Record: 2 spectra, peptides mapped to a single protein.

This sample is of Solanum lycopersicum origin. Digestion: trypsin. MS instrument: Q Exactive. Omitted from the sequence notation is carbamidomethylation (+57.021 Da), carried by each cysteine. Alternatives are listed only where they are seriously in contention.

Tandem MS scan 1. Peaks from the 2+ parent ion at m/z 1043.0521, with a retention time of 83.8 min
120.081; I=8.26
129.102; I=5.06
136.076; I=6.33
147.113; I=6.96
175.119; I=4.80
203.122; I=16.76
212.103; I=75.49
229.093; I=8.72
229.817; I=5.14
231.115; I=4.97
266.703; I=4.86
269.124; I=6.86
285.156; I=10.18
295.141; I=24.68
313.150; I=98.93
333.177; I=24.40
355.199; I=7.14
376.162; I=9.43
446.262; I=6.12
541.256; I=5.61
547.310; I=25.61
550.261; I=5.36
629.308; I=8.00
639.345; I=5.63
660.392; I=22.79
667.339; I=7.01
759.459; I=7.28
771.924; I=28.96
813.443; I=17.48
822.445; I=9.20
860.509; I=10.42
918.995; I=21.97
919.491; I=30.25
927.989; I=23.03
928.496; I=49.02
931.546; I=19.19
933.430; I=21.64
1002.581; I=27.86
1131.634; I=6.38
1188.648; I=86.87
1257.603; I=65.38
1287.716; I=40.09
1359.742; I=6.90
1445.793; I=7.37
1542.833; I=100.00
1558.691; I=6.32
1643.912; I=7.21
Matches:
- VMPNTPSAVGEAATVITLGEK (99%)
Explained peaks: 129.102 y1-H2O, 147.113 y1, 203.122 a2, 212.103 int(PN), 231.115 b2, 295.141 int(PNT-H2O), 313.150 int(PNT), 333.177 y3, 355.199 int(PSAV), 446.262 y4, 547.310 y5, 660.392 y6, 759.459 y7, 771.924 y16^2, 813.443 y17-H2O^2, 822.445 y17^2, 860.509 y8, 918.995 y19-H2O^2, 919.491 y19-NH3^2, 927.989 y19^2, 928.496 y19^2 13C, 931.546 y9, 1002.581 y10, 1131.634 y11, 1188.648 y12, 1287.716 y13, 1445.793 y15, 1542.833 y16

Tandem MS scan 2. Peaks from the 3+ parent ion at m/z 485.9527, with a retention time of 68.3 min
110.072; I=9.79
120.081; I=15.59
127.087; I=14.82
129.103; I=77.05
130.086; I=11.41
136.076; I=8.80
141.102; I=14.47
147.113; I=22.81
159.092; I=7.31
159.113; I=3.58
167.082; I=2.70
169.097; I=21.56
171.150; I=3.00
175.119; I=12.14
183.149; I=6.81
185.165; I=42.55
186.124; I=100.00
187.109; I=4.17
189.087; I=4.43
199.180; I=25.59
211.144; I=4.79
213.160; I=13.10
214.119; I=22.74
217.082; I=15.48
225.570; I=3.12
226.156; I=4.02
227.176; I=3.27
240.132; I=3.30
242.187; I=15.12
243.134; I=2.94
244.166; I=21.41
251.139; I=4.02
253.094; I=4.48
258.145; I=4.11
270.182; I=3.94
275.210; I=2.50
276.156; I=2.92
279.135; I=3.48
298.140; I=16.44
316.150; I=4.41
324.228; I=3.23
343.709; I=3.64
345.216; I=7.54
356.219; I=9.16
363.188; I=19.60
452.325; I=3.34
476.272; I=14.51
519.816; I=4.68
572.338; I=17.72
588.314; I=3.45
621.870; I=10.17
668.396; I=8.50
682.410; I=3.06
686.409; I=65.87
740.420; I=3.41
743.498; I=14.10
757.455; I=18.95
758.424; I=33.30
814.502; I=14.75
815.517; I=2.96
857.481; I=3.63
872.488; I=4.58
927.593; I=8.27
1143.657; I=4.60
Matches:
- NVVSELKPILSEK (99%)
Explained peaks: 129.103 y1-H2O, 130.086 y1-NH3, 147.113 y1, 186.124 a2, 214.119 b2, 258.145 y2-H2O, 276.156 y2, 298.140 int(VSE-H2O), 316.150 int(VSE), 324.228 int(PIL), 343.709 y6^2, 363.188 y3, 452.325 int(LKPI), 476.272 y4, 519.816 y9-H2O^2, 572.338 y10^2, 621.870 y11^2, 668.396 y6-H2O, 686.409 y6, 814.502 y7, 927.593 y8, 1143.657 y10
Looks chimeric with: LVGLGWTPK, charge 2, m/z 485.79; its peaks: 213.160 b2, 244.166 y2, 270.182 b3, 345.216 y3, 588.314 y5, 758.424 y7

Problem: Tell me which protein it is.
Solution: Pyrroline-5-carboxylate reductase (LOC101261090, A0A3Q7FME1).

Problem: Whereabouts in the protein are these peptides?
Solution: NVVSELKPILSEK (86-98), VMPNTPSAVGEAATVITLGEK (125-145).

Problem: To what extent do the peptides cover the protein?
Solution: Together they cover 34 out of 276 residues (12%).